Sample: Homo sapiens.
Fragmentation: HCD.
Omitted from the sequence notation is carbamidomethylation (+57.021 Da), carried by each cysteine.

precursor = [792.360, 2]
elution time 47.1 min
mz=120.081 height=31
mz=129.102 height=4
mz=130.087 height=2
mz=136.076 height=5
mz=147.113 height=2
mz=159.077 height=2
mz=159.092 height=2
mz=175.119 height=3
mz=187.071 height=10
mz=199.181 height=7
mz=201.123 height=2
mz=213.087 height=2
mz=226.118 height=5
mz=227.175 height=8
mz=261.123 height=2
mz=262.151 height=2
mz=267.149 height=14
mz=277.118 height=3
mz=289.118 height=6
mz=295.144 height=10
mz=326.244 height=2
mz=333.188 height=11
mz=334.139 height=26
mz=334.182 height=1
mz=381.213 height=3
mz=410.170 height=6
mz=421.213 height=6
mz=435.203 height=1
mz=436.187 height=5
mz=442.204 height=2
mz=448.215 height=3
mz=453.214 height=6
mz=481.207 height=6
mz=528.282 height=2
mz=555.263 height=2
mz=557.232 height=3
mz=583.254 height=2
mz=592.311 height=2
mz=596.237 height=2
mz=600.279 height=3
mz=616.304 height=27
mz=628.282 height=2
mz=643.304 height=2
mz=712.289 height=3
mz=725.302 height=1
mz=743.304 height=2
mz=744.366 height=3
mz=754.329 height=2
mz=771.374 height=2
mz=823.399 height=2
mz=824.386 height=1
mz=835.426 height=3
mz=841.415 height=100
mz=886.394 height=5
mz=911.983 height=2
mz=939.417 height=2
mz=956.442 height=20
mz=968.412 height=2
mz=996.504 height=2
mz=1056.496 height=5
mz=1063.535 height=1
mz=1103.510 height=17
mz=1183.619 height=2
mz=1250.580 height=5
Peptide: GEFFFDPQPADASR (99%)
Modified residues: none | Elemental formula: C72H98N18O23 | Calculated mass: 1582.7052 Da | Cleavages seen: 11 of 13 | Protein: Oxidoreductase NAD-binding domain-containing protein 1 (OXNAD1, Q96HP4) | Location: 157-170 | Protein's organism: Homo sapiens | Neutral mass: 1582.705 Da | Order not fixed by the main ion series: G1-E2, P9-A10
Fragment ions:
imm. F: 120.081
a2: 159.077
y1: 175.119
b2: 187.071
int(DP): 213.087
int(PQ): 226.118
y2: 262.151
int(FF-CO): 267.149
int(EF): 277.118
int(FF): 295.144
y3: 333.188
b3: 334.139
int(FFD): 410.170
y8++: 421.213
y4: 448.215
a4: 453.214
b4: 481.207
a5: 600.279
y6: 616.304
b5: 628.282
b6: 743.304
y7: 744.366
y8-H2O: 823.399
y8-NH3: 824.386
y8: 841.415
y9-NH3: 939.417
y9: 956.442
b8: 968.412
y10: 1103.510
y11: 1250.580